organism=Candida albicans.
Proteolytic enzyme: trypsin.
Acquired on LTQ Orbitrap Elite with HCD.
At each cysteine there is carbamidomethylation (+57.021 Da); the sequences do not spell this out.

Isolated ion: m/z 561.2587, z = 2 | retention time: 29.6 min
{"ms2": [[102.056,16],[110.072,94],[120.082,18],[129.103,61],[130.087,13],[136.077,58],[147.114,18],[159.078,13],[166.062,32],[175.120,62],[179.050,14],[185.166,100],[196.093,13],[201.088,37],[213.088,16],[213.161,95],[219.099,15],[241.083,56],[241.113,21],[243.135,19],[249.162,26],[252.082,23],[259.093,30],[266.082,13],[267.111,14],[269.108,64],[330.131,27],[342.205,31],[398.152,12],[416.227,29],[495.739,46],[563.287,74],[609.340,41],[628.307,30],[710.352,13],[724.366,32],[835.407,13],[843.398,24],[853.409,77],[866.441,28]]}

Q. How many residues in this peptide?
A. 9 residues in total.

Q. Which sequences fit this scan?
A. MHEDGTIYR 0.99

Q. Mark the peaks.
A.
175.120  y1+
609.340  y5+
724.366  y6+
853.409  y7+
495.739  y8++
269.108  b2+
398.152  b3+
835.407  y7-H2O+
241.113  a2+
102.056  immonium E
110.072  immonium H
136.077  immonium Y